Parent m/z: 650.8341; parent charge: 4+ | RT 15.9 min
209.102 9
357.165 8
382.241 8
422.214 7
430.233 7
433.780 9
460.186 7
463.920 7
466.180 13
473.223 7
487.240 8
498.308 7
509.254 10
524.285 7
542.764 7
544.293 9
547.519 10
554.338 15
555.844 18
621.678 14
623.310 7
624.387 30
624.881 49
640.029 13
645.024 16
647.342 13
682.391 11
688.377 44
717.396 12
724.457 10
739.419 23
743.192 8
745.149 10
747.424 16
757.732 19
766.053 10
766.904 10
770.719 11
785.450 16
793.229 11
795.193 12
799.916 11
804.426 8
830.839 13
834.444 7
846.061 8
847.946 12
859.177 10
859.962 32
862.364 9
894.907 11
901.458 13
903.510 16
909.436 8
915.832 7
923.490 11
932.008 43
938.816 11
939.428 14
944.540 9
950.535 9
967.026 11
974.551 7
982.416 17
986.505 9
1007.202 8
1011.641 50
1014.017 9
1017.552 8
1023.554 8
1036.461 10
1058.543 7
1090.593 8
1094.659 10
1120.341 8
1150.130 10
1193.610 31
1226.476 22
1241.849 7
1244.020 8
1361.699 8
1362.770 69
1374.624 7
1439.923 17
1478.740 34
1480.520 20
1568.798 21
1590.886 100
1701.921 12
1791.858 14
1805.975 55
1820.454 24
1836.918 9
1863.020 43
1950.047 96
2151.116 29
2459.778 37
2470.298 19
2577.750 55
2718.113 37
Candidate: ESSFSLSGSQIDDHVPKRASARIL (high)
Elemental formula: C111H182N34O38 | Calculated mass: 2599.3354 Da | Share of listed intensity explained: 39% | Cleavages seen: 12 of 23 | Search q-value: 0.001 | From protein: Dihydropyrimidinase-related protein 5 (Dpysl5, Q9JHU0) | Position in protein: 530-553 | Order not shown by the fragments: E1-F4, P16-L24
Annotated peaks: 555.844 [y10(2+)] | 621.678 [y17(3+)] | 624.387 [y11(2+)] | 688.377 [y19(3+)] | 717.396 [y20(3+)] | 739.419 [y13(2+)] | 859.962 [y15(2+)] | 903.510 [y16(2+)] | 923.490 [y17-NH3(2+)] | 932.008 [y17(2+)] | 967.026 [y18-NH3(2+)] | 1011.641 [y9] | 1023.554 [y19-NH3(2+)] | 1362.770 [y12] | 1590.886 [y14] | 1701.921 [y15-NH3] | 1805.975 [y16] | 1863.020 [y17] | 1950.047 [y18]

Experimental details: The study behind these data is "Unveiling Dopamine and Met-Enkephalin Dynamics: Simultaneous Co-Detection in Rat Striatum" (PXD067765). Origin (species): Rattus norvegicus. Fast-scan cyclic voltammetry at carbon microelectrodes was used to co-detect dopamine and met-enkephalin release in rat striatal slices under electrical stimulation of varying parameters. Peptides released from slices were captured on C18 microbeads and analysed by mass spectrometry to validate the enkephalin signals. Sample details: material: striatal slice releasate; extract: C18 microbead capture. Protease: none. Measured on timsTOF Pro 2.